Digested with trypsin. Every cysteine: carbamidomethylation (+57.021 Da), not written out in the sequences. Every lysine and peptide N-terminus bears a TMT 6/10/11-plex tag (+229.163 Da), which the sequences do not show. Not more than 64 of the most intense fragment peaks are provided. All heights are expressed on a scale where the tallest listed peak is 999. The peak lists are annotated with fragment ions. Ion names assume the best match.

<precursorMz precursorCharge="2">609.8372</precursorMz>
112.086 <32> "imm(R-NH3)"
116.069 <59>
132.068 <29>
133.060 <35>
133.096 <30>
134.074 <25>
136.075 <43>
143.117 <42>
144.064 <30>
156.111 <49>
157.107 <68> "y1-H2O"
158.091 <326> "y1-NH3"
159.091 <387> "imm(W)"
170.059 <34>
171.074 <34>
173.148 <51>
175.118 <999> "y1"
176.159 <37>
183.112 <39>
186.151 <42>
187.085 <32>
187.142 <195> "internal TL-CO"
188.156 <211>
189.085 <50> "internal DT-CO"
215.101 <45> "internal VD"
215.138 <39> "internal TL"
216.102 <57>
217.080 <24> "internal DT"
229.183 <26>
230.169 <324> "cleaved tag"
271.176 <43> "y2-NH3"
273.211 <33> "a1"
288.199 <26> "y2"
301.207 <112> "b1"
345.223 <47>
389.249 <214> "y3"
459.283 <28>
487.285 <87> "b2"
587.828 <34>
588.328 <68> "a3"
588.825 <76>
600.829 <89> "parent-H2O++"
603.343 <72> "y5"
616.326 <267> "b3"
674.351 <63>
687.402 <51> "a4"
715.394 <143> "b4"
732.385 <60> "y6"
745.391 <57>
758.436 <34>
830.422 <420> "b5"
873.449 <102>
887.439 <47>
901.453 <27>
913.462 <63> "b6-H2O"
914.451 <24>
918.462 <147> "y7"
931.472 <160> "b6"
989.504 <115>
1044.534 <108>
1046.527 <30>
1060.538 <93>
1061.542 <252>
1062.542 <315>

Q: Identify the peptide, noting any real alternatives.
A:
- AWEVDTLR (near certain, 99%)

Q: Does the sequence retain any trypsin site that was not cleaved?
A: It has none.

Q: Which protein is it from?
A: Coatomer subunit alpha (A0A2H4N781, Haematococcus lacustris), residues 241 to 248; it is shared, with other genes numbering 1.

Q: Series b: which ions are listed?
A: b1, b2, b3, b4, b5 and b6.

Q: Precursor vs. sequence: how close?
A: Theoretical m/z = 609.8376, thus error = -0.7 ppm.